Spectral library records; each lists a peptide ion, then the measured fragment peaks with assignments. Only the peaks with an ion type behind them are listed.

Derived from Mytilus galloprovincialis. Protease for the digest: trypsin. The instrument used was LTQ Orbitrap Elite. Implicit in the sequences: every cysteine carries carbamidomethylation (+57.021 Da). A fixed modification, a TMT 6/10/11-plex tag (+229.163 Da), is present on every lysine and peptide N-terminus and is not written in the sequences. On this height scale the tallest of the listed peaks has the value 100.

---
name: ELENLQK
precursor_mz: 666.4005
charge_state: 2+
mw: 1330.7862
mzs: [230.170, 331.216, 359.213, 376.275, 444.301, 472.296, 504.334, 573.340, 601.339, 617.416, 715.383, 731.456, 800.467, 828.466, 860.502, 956.519, 973.579]
intensities: [100, 10, 30, 38, 8, 11, 15, 5, 26, 7, 34, 15, 16, 23, 11, 6, 9]
ann: ["intact tag", "a1", "b1", "y1", "a2", "b2", "y2", "a3", "b3", "y3", "b4", "y4", "a5", "b5", "y5", "b6", "y6"]
Posterior probability: 90%
Other possibilities: EIENLQK, 5%

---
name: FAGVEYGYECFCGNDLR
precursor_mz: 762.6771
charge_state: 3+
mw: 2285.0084
mzs: [120.081, 136.076, 175.119, 230.170, 288.203, 349.244, 505.296, 574.294, 576.372, 604.365, 705.416, 733.407, 734.324, 881.391, 953.491, 1041.418, 1170.463]
intensities: [19, 100, 23, 35, 32, 8, 25, 9, 9, 28, 8, 74, 17, 24, 43, 18, 12]
ann: ["imm F", "imm Y", "y1", "intact tag", "y2", "a1", "b3", "y5", "a4", "b4", "a5", "b5", "y6", "y7", "b7", "y8", "y9"]
Posterior probability: 99%